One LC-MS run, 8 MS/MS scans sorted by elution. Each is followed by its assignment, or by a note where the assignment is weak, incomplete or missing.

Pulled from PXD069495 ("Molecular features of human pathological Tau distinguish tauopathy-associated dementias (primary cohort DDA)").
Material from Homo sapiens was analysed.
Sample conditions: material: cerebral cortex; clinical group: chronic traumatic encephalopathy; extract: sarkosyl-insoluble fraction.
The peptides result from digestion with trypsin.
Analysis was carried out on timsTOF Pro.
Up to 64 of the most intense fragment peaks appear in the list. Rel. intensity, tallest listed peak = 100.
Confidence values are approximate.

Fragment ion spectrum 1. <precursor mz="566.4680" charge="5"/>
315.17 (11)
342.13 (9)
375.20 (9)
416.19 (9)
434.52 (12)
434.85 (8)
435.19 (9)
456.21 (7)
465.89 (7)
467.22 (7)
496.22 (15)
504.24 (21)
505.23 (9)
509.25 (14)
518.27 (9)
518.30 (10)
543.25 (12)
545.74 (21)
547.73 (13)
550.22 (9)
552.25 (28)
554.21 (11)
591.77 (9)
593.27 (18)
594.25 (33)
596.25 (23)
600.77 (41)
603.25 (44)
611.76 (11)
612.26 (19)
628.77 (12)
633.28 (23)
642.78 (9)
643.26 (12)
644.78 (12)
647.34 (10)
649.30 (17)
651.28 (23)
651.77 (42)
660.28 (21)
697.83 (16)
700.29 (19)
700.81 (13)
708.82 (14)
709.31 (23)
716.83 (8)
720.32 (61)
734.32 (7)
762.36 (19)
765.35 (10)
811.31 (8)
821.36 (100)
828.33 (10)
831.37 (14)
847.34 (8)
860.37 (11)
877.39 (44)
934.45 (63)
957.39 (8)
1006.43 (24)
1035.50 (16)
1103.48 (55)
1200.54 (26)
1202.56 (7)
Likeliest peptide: VIQWC(+71.04)THHKDDPPPPEDDENKEK, probability 0.90
Precursor mass error: +5.8 ppm; Order not fixed by the main ion series: V1-D11, N20-K23
Peaks accounted for:
315.17 (11) (y5-H2O^2+)
342.13 (9) (internal PED)
375.20 (9) (unknown)
416.19 (9) (unknown)
434.52 (12) (unknown)
434.85 (8) (unknown)
435.19 (9) (unknown)
456.21 (7) (internal KDDP)
465.89 (7) (unknown)
467.22 (7) (unknown)
496.22 (15) (internal HKDD)
504.24 (21) (unknown)
505.23 (9) (unknown)
509.25 (14) (unknown)
518.27 (9) (unknown)
518.30 (10) (y4)
543.25 (12) (unknown)
545.74 (21) (unknown)
547.73 (13) (unknown)
550.22 (9) (internal C(+71.04)THH)
552.25 (28) (y9^2+)
554.21 (11) (internal PPEDD)
591.77 (9) (y10-H2O^2+)
593.27 (18) (unknown)
594.25 (33) (unknown)
596.25 (23) (unknown)
600.77 (41) (y10^2+)
603.25 (44) (unknown)
611.76 (11) (unknown)
612.26 (19) (unknown)
628.77 (12) (unknown)
633.28 (23) (unknown)
642.78 (9) (unknown)
643.26 (12) (unknown)
644.78 (12) (unknown)
647.34 (10) (y5)
649.30 (17) (y11^2+)
651.28 (23) (unknown)
651.77 (42) (unknown)
660.28 (21) (unknown)
697.83 (16) (y12^2+)
700.29 (19) (unknown)
700.81 (13) (unknown)
708.82 (14) (unknown)
709.31 (23) (b11-NH3^2+)
716.83 (8) (unknown)
720.32 (61) (unknown)
734.32 (7) (unknown)
762.36 (19) (y6)
765.35 (10) (unknown)
811.31 (8) (unknown)
821.36 (100) (unknown)
828.33 (10) (unknown)
831.37 (14) (unknown)
847.34 (8) (unknown)
860.37 (11) (y7-NH3)
877.39 (44) (y7)
934.45 (63) (unknown)
957.39 (8) (unknown)
1006.43 (24) (y8)
1035.50 (16) (unknown)
1103.48 (55) (y9)
1200.54 (26) (y10)
1202.56 (7) (unknown)

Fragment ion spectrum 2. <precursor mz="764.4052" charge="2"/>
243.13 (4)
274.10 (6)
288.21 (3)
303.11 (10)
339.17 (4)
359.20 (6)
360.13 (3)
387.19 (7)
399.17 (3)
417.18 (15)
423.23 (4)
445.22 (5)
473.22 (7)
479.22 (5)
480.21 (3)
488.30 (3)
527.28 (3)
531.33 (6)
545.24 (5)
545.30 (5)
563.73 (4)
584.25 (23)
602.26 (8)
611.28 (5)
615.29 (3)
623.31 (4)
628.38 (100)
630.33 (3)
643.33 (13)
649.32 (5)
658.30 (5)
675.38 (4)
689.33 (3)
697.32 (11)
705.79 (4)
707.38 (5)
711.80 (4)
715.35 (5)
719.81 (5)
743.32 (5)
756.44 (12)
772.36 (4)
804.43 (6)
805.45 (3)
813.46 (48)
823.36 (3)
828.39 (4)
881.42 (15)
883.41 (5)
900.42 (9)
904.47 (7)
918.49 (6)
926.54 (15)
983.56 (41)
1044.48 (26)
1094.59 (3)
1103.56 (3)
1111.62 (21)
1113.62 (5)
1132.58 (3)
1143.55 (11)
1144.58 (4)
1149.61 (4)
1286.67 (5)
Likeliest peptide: ELC(+71.04)QGLGQPGSVLR, probability 0.99
Precursor mass error: +5.5 ppm; Order not fixed by the main ion series: E1-L2, G10-V12, L13-R14
Peaks accounted for:
243.13 (4) (b2)
274.10 (6) (unknown)
288.21 (3) (y2)
303.11 (10) (internal C(+71.04)Q)
339.17 (4) (unknown)
359.20 (6) (unknown)
360.13 (3) (internal C(+71.04)QG)
387.19 (7) (unknown)
399.17 (3) (b3-H2O)
417.18 (15) (b3)
423.23 (4) (unknown)
445.22 (5) (unknown)
473.22 (7) (internal LC(+71.04)QG)
479.22 (5) (unknown)
480.21 (3) (unknown)
488.30 (3) (unknown)
527.28 (3) (unknown)
531.33 (6) (y5)
545.24 (5) (b4)
545.30 (5) (unknown)
563.73 (4) (unknown)
584.25 (23) (b5-H2O)
602.26 (8) (b5)
611.28 (5) (unknown)
615.29 (3) (unknown)
623.31 (4) (unknown)
628.38 (100) (y6)
630.33 (3) (unknown)
643.33 (13) (y12^2+)
649.32 (5) (unknown)
658.30 (5) (unknown)
675.38 (4) (unknown)
689.33 (3) (unknown)
697.32 (11) (unknown)
705.79 (4) (unknown)
707.38 (5) (unknown)
711.80 (4) (unknown)
715.35 (5) (b6)
719.81 (5) (unknown)
743.32 (5) (unknown)
756.44 (12) (y7)
772.36 (4) (b7)
804.43 (6) (unknown)
805.45 (3) (unknown)
813.46 (48) (y8)
823.36 (3) (unknown)
828.39 (4) (unknown)
881.42 (15) (unknown)
883.41 (5) (b8-NH3)
900.42 (9) (b8)
904.47 (7) (unknown)
918.49 (6) (unknown)
926.54 (15) (y9)
983.56 (41) (y10)
1044.48 (26) (unknown)
1094.59 (3) (y11-NH3)
1103.56 (3) (unknown)
1111.62 (21) (y11)
1113.62 (5) (unknown)
1132.58 (3) (unknown)
1143.55 (11) (unknown)
1144.58 (4) (unknown)
1149.61 (4) (unknown)
1286.67 (5) (unknown)

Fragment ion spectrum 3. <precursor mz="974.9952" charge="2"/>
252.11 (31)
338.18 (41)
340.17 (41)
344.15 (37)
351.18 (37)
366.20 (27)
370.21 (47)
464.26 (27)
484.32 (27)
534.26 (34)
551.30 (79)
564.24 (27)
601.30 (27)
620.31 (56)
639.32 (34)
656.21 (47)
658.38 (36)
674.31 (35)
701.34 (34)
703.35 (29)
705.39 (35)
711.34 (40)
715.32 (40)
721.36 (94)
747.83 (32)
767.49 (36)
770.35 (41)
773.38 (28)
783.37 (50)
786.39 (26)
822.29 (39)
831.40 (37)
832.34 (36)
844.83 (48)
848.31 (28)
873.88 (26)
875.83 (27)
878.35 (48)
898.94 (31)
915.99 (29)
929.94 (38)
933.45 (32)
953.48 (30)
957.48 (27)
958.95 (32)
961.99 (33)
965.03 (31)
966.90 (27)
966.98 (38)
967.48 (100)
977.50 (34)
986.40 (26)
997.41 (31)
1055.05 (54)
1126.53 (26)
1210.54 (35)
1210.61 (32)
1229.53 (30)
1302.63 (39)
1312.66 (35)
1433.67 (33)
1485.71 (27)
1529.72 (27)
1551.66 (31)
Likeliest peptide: NHLVSSTPATDYFLQQK, probability 0.90
Precursor mass error: +3.5 ppm; Order not fixed by the main ion series: N1-H2, L3-V4, S6-T7, P8-F13, L14-K17
Peaks accounted for:
252.11 (31) (b2)
338.18 (41) (unknown)
340.17 (41) (unknown)
344.15 (37) (unknown)
351.18 (37) (unknown)
366.20 (27) (unknown)
370.21 (47) (unknown)
464.26 (27) (b4)
484.32 (27) (unknown)
534.26 (34) (b5-NH3)
551.30 (79) (b5)
564.24 (27) (unknown)
601.30 (27) (unknown)
620.31 (56) (b6-H2O)
639.32 (34) (unknown)
656.21 (47) (unknown)
658.38 (36) (unknown)
674.31 (35) (unknown)
701.34 (34) (unknown)
703.35 (29) (unknown)
705.39 (35) (unknown)
711.34 (40) (unknown)
715.32 (40) (unknown)
721.36 (94) (b7-H2O)
747.83 (32) (unknown)
767.49 (36) (unknown)
770.35 (41) (unknown)
773.38 (28) (unknown)
783.37 (50) (unknown)
786.39 (26) (unknown)
822.29 (39) (unknown)
831.40 (37) (unknown)
832.34 (36) (unknown)
844.83 (48) (unknown)
848.31 (28) (unknown)
873.88 (26) (unknown)
875.83 (27) (unknown)
878.35 (48) (unknown)
898.94 (31) (unknown)
915.99 (29) (unknown)
929.94 (38) (unknown)
933.45 (32) (unknown)
953.48 (30) (unknown)
957.48 (27) (unknown)
958.95 (32) (unknown)
961.99 (33) (unknown)
965.03 (31) (unknown)
966.90 (27) (unknown)
966.98 (38) (unknown)
967.48 (100) (unknown)
977.50 (34) (unknown)
986.40 (26) (unknown)
997.41 (31) (unknown)
1055.05 (54) (unknown)
1126.53 (26) (unknown)
1210.54 (35) (unknown)
1210.61 (32) (y10)
1229.53 (30) (unknown)
1302.63 (39) (unknown)
1312.66 (35) (unknown)
1433.67 (33) (b13)
1485.71 (27) (y13)
1529.72 (27) (b14-NH3)
1551.66 (31) (unknown)

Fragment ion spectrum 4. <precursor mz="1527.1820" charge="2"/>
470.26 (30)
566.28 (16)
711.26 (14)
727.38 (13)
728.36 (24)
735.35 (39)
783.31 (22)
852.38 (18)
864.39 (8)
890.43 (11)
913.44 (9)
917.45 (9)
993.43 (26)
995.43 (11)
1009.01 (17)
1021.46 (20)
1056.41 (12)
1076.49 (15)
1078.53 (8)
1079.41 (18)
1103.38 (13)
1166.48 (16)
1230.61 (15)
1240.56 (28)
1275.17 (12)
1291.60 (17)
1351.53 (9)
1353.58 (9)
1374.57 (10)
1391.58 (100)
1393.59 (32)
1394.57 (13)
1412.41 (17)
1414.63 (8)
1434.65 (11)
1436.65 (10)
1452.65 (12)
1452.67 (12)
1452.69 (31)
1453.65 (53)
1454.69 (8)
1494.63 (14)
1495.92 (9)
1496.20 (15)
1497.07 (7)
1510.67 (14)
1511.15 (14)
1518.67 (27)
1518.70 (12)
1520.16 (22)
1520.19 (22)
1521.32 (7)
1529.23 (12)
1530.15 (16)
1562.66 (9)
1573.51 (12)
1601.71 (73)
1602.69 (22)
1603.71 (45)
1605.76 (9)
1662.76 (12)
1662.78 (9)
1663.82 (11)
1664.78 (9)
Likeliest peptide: LLNQEEGEYYNVPIPEGDEEGNM(+15.99)ELR, probability 0.90
Precursor mass error: -3.7 ppm; Order not fixed by the main ion series: L1-E8, Y10-N11, P13-I14, P15-D18, G21-R26
Peaks accounted for:
470.26 (30) (unknown)
566.28 (16) (unknown)
711.26 (14) (unknown)
727.38 (13) (unknown)
728.36 (24) (unknown)
735.35 (39) (y6)
783.31 (22) (unknown)
852.38 (18) (unknown)
864.39 (8) (y7)
890.43 (11) (unknown)
913.44 (9) (b8)
917.45 (9) (unknown)
993.43 (26) (y8)
995.43 (11) (unknown)
1009.01 (17) (unknown)
1021.46 (20) (unknown)
1056.41 (12) (unknown)
1076.49 (15) (b9)
1078.53 (8) (unknown)
1079.41 (18) (unknown)
1103.38 (13) (unknown)
1166.48 (16) (unknown)
1230.61 (15) (unknown)
1240.56 (28) (unknown)
1275.17 (12) (unknown)
1291.60 (17) (unknown)
1351.53 (9) (unknown)
1353.58 (9) (b11)
1374.57 (10) (unknown)
1391.58 (100) (y12)
1393.59 (32) (unknown)
1394.57 (13) (unknown)
1412.41 (17) (unknown)
1414.63 (8) (unknown)
1434.65 (11) (b12-H2O)
1436.65 (10) (unknown)
1452.65 (12) (unknown)
1452.67 (12) (b12)
1452.69 (31) (unknown)
1453.65 (53) (unknown)
1454.69 (8) (unknown)
1494.63 (14) (unknown)
1495.92 (9) (unknown)
1496.20 (15) (unknown)
1497.07 (7) (unknown)
1510.67 (14) (unknown)
1511.15 (14) (unknown)
1518.67 (27) (p-NH3^2+)
1518.70 (12) (unknown)
1520.16 (22) (unknown)
1520.19 (22) (unknown)
1521.32 (7) (unknown)
1529.23 (12) (unknown)
1530.15 (16) (unknown)
1562.66 (9) (unknown)
1573.51 (12) (unknown)
1601.71 (73) (y14)
1602.69 (22) (unknown)
1603.71 (45) (unknown)
1605.76 (9) (unknown)
1662.76 (12) (unknown)
1662.78 (9) (b14)
1663.82 (11) (unknown)
1664.78 (9) (unknown)

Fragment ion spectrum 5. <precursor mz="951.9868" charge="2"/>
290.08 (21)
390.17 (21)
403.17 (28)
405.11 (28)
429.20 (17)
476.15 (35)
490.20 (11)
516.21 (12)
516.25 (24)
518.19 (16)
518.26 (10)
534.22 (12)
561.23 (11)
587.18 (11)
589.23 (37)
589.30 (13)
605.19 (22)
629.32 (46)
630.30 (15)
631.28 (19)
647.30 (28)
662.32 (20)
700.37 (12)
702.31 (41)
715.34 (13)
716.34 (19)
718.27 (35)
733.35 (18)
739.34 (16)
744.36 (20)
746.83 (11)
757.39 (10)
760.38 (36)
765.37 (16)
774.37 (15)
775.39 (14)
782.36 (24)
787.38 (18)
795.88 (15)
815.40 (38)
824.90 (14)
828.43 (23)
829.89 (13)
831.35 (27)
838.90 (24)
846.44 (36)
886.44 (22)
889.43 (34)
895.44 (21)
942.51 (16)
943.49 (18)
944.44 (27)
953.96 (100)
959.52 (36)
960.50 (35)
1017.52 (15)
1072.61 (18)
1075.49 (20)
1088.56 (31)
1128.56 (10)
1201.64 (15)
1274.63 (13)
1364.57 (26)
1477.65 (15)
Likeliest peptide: KELEDSLERISDQGQR, probability 0.50; or TRQQNISMQRQENLR isolated at M+1, probability 0.05
More than one sequence is compatible with the scan.
Peaks accounted for (best match):
290.08 (21) (unknown)
390.17 (21) (unknown)
403.17 (28) (unknown)
405.11 (28) (unknown)
429.20 (17) (unknown)
476.15 (35) (unknown)
490.20 (11) (unknown)
516.21 (12) (unknown)
516.25 (24) (unknown)
518.19 (16) (unknown)
518.26 (10) (unknown)
534.22 (12) (unknown)
561.23 (11) (unknown)
587.18 (11) (unknown)
589.23 (37) (unknown)
589.30 (13) (unknown)
605.19 (22) (unknown)
629.32 (46) (unknown)
630.30 (15) (unknown)
631.28 (19) (unknown)
647.30 (28) (unknown)
662.32 (20) (unknown)
700.37 (12) (unknown)
702.31 (41) (unknown)
715.34 (13) (unknown)
716.34 (19) (unknown)
718.27 (35) (unknown)
733.35 (18) (unknown)
739.34 (16) (unknown)
744.36 (20) (unknown)
746.83 (11) (unknown)
757.39 (10) (unknown)
760.38 (36) (unknown)
765.37 (16) (unknown)
774.37 (15) (unknown)
775.39 (14) (unknown)
782.36 (24) (unknown)
787.38 (18) (unknown)
795.88 (15) (unknown)
815.40 (38) (b7)
824.90 (14) (unknown)
828.43 (23) (unknown)
829.89 (13) (unknown)
831.35 (27) (unknown)
838.90 (24) (unknown)
846.44 (36) (unknown)
886.44 (22) (unknown)
889.43 (34) (unknown)
895.44 (21) (unknown)
942.51 (16) (unknown)
943.49 (18) (p-NH3^2+)
944.44 (27) (b8)
953.96 (100) (unknown)
959.52 (36) (y8)
960.50 (35) (unknown)
1017.52 (15) (unknown)
1072.61 (18) (unknown)
1075.49 (20) (unknown)
1088.56 (31) (y9)
1128.56 (10) (unknown)
1201.64 (15) (y10)
1274.63 (13) (unknown)
1364.57 (26) (unknown)
1477.65 (15) (unknown)

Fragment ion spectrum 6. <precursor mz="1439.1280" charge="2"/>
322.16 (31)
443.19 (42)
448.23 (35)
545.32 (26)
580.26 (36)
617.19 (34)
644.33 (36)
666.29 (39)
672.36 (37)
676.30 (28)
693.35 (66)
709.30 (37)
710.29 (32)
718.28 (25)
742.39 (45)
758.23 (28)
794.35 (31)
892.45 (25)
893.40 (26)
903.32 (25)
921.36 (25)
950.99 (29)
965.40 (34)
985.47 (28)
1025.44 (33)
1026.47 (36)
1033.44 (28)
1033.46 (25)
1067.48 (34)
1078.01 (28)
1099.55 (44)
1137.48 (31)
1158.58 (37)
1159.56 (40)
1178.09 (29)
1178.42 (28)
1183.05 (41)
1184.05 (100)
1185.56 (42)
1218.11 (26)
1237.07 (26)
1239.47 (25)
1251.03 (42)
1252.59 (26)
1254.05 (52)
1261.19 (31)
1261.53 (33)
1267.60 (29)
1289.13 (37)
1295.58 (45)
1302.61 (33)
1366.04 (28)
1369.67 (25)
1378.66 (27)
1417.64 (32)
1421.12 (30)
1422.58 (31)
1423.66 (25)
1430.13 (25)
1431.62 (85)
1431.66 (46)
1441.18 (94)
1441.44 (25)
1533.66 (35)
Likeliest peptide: EAQNTC(+71.04)AMLTTFNEIDMSNIQEM(+15.99)R, probability 0.85
Precursor mass error: -1.2 ppm; Order not fixed by the main ion series: E1-N4, T5-C6, A7-L9, T10-E14, I15-M17, S18-E22, M23-R24
Peaks accounted for:
322.16 (31) (y2)
443.19 (42) (b4)
448.23 (35) (unknown)
545.32 (26) (unknown)
580.26 (36) (unknown)
617.19 (34) (unknown)
644.33 (36) (unknown)
666.29 (39) (unknown)
672.36 (37) (unknown)
676.30 (28) (unknown)
693.35 (66) (unknown)
709.30 (37) (unknown)
710.29 (32) (unknown)
718.28 (25) (b6)
742.39 (45) (y6-CH4SO)
758.23 (28) (unknown)
794.35 (31) (unknown)
892.45 (25) (unknown)
893.40 (26) (y7)
903.32 (25) (b8-NH3)
921.36 (25) (unknown)
950.99 (29) (unknown)
965.40 (34) (unknown)
985.47 (28) (unknown)
1025.44 (33) (unknown)
1026.47 (36) (unknown)
1033.44 (28) (b9)
1033.46 (25) (unknown)
1067.48 (34) (unknown)
1078.01 (28) (unknown)
1099.55 (44) (unknown)
1137.48 (31) (unknown)
1158.58 (37) (unknown)
1159.56 (40) (unknown)
1178.09 (29) (unknown)
1178.42 (28) (unknown)
1183.05 (41) (unknown)
1184.05 (100) (unknown)
1185.56 (42) (unknown)
1218.11 (26) (unknown)
1237.07 (26) (unknown)
1239.47 (25) (unknown)
1251.03 (42) (unknown)
1252.59 (26) (y10)
1254.05 (52) (unknown)
1261.19 (31) (unknown)
1261.53 (33) (unknown)
1267.60 (29) (unknown)
1289.13 (37) (unknown)
1295.58 (45) (unknown)
1302.61 (33) (unknown)
1366.04 (28) (unknown)
1369.67 (25) (unknown)
1378.66 (27) (unknown)
1417.64 (32) (unknown)
1421.12 (30) (unknown)
1422.58 (31) (unknown)
1423.66 (25) (unknown)
1430.13 (25) (p-H2O^2+)
1431.62 (85) (unknown)
1431.66 (46) (y12-CH4SO)
1441.18 (94) (unknown)
1441.44 (25) (unknown)
1533.66 (35) (unknown)

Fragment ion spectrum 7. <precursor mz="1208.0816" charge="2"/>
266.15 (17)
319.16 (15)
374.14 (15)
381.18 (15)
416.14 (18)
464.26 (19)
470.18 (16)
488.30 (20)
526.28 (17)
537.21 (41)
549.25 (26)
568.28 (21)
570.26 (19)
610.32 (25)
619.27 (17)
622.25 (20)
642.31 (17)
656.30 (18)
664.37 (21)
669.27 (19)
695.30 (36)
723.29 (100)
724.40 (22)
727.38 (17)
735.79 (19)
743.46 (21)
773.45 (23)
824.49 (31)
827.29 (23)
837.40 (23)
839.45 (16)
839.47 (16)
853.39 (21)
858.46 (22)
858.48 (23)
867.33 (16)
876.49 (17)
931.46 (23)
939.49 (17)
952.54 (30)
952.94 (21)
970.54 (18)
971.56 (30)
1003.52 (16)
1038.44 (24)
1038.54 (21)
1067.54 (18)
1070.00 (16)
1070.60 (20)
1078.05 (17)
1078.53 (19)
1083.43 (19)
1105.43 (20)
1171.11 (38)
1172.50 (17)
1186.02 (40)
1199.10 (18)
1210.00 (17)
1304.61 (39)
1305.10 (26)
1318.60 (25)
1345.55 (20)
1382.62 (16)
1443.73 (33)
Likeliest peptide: C(+71.04)AQYWPSDGLVSYGDITVELK, probability 0.60
Peaks accounted for:
266.15 (17) (unknown)
319.16 (15) (unknown)
374.14 (15) (b3)
381.18 (15) (unknown)
416.14 (18) (unknown)
464.26 (19) (unknown)
470.18 (16) (unknown)
488.30 (20) (y4)
526.28 (17) (unknown)
537.21 (41) (b4)
549.25 (26) (unknown)
568.28 (21) (unknown)
570.26 (19) (unknown)
610.32 (25) (unknown)
619.27 (17) (unknown)
622.25 (20) (unknown)
642.31 (17) (unknown)
656.30 (18) (unknown)
664.37 (21) (unknown)
669.27 (19) (unknown)
695.30 (36) (unknown)
723.29 (100) (b5)
724.40 (22) (unknown)
727.38 (17) (unknown)
735.79 (19) (unknown)
743.46 (21) (unknown)
773.45 (23) (unknown)
824.49 (31) (unknown)
827.29 (23) (unknown)
837.40 (23) (unknown)
839.45 (16) (unknown)
839.47 (16) (unknown)
853.39 (21) (unknown)
858.46 (22) (unknown)
858.48 (23) (unknown)
867.33 (16) (unknown)
876.49 (17) (unknown)
931.46 (23) (y17-NH3^2+)
939.49 (17) (unknown)
952.54 (30) (unknown)
952.94 (21) (unknown)
970.54 (18) (unknown)
971.56 (30) (unknown)
1003.52 (16) (unknown)
1038.44 (24) (unknown)
1038.54 (21) (unknown)
1067.54 (18) (unknown)
1070.00 (16) (unknown)
1070.60 (20) (unknown)
1078.05 (17) (unknown)
1078.53 (19) (unknown)
1083.43 (19) (unknown)
1105.43 (20) (unknown)
1171.11 (38) (unknown)
1172.50 (17) (unknown)
1186.02 (40) (unknown)
1199.10 (18) (unknown)
1210.00 (17) (unknown)
1304.61 (39) (unknown)
1305.10 (26) (unknown)
1318.60 (25) (unknown)
1345.55 (20) (unknown)
1382.62 (16) (unknown)
1443.73 (33) (unknown)

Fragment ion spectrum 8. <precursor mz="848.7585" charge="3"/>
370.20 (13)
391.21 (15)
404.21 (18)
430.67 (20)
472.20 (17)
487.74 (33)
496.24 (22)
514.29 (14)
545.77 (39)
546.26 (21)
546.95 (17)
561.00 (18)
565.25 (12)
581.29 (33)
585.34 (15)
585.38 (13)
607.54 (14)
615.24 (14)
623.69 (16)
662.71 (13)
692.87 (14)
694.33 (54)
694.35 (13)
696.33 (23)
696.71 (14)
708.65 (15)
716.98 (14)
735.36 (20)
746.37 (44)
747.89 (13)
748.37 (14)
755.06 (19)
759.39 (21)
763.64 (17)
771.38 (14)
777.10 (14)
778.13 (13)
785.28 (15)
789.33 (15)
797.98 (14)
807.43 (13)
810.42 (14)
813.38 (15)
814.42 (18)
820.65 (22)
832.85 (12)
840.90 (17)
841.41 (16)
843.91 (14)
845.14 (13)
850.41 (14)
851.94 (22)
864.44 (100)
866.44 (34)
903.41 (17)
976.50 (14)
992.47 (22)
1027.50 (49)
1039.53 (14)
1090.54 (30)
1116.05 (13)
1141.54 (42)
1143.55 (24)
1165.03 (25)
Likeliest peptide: FQEDLISSAVAELNYGLC(+71.04)LMTR, probability 0.90
Precursor mass error: +5.4 ppm; Order not fixed by the main ion series: F1-I6, S7-V10, A11-L13, C18-R22
Peaks accounted for:
370.20 (13) (unknown)
391.21 (15) (unknown)
404.21 (18) (y6^2+)
430.67 (20) (unknown)
472.20 (17) (unknown)
487.74 (33) (unknown)
496.24 (22) (unknown)
514.29 (14) (unknown)
545.77 (39) (unknown)
546.26 (21) (unknown)
546.95 (17) (unknown)
561.00 (18) (unknown)
565.25 (12) (unknown)
581.29 (33) (unknown)
585.34 (15) (unknown)
585.38 (13) (unknown)
607.54 (14) (unknown)
615.24 (14) (unknown)
623.69 (16) (unknown)
662.71 (13) (unknown)
692.87 (14) (unknown)
694.33 (54) (y5)
694.35 (13) (unknown)
696.33 (23) (unknown)
696.71 (14) (unknown)
708.65 (15) (unknown)
716.98 (14) (unknown)
735.36 (20) (unknown)
746.37 (44) (b6)
747.89 (13) (unknown)
748.37 (14) (unknown)
755.06 (19) (unknown)
759.39 (21) (unknown)
763.64 (17) (unknown)
771.38 (14) (unknown)
777.10 (14) (unknown)
778.13 (13) (unknown)
785.28 (15) (unknown)
789.33 (15) (unknown)
797.98 (14) (unknown)
807.43 (13) (y6)
810.42 (14) (unknown)
813.38 (15) (unknown)
814.42 (18) (unknown)
820.65 (22) (unknown)
832.85 (12) (unknown)
840.90 (17) (unknown)
841.41 (16) (unknown)
843.91 (14) (unknown)
845.14 (13) (unknown)
850.41 (14) (unknown)
851.94 (22) (unknown)
864.44 (100) (y7)
866.44 (34) (unknown)
903.41 (17) (b8-NH3)
976.50 (14) (unknown)
992.47 (22) (unknown)
1027.50 (49) (y8)
1039.53 (14) (unknown)
1090.54 (30) (b10)
1116.05 (13) (unknown)
1141.54 (42) (y9)
1143.55 (24) (unknown)
1165.03 (25) (unknown)